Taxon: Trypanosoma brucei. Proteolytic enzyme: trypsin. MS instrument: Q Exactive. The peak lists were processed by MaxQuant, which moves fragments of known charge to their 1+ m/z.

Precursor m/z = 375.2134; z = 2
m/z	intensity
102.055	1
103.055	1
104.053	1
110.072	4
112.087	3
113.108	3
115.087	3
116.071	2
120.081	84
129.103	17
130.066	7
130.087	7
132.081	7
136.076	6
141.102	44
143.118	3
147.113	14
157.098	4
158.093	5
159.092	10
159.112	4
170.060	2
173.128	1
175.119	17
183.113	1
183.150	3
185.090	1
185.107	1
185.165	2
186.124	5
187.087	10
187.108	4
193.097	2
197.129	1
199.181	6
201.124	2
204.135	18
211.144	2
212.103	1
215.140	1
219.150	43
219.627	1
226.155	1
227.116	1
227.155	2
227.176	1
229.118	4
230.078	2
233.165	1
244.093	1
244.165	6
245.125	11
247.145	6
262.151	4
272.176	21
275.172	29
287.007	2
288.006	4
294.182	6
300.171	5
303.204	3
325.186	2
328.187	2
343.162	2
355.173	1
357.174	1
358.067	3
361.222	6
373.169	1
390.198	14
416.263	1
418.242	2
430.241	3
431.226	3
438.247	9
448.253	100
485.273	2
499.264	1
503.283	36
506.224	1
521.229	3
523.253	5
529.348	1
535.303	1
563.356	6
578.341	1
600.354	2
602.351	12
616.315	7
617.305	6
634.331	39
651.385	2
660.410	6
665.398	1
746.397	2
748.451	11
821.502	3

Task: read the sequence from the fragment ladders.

Neutral mass 748.412 Da (precursor m/z 375.2134, 2+).

y series, C-terminal end first, starting from the mass of water plus a proton (19.018):
y1 147.113: +128.095 = K
y2 204.135: +57.022 = G
y3 275.172: +71.037 = A
y4 390.198: +115.026 = D
y5 503.283: +113.085 = L/I
y6 602.351: +99.068 = V
From the last y ion to the intact peptide (MH+): 147.07 = F

The peptide that matches is FVLDAGK, with a calculated mass of 748.412 Da. Note that the steps do not separate L from I.

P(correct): 99%
Peak annotations: {"120.081": "imm. F", "129.103": "y1-18", "130.087": "y1-17", "147.113": "y1", "186.124": "y2-18", "187.087": "y4-17(2+)", "187.108": "y2-17", "204.135": "y2", "219.150": "a2", "244.093": "internal DAG", "247.145": "b2", "275.172": "y3", "328.187": "internal VLD", "357.174": "internal LDAG", "373.169": "y4-17", "390.198": "y4", "485.273": "y5-18", "503.283": "y5", "602.351": "y6"}